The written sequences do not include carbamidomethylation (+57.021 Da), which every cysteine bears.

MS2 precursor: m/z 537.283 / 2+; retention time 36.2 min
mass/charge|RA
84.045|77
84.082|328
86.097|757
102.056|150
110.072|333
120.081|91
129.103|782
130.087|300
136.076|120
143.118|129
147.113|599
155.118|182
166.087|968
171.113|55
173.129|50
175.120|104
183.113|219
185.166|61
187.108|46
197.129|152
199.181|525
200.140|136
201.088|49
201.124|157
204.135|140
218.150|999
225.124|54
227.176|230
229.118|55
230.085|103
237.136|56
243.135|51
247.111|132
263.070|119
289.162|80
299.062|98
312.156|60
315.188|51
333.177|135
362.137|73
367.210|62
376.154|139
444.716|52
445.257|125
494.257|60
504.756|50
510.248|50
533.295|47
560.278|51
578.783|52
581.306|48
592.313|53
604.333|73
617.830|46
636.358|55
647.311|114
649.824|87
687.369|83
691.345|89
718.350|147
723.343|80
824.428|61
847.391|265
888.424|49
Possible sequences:
  LLEASDGVGGR - 0.99
PTMs: none | Monoisotopic mass: 1072.5513 Da | Share of listed intensity explained: 24% | Bond coverage: 7 of 10 | From protein: Amine oxidase domain-containing protein (Esi_0175_0031, D7FN60) | Taxon: Ectocarpus siliculosus | Order not shown by the fragments: G7-V8
Assigned peaks:
84.045 immonium E-H2O
86.097 immonium L/I
102.056 immonium E
175.120 y1
199.181 a2
227.176 b2
289.162 y3
445.257 y5
560.278 y6
647.311 y7
718.350 y8
847.391 y9

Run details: The sample was obtained from Ectocarpus siliculosus. Recorded for this sample: strain: Ec32; material: histones from isolated nuclei; extract: acid-extracted histones, SDS-PAGE gel band, protease digest. Digestion of the proteins employed trypsin. Run on Q Exactive HF-X, fragmented with HCD.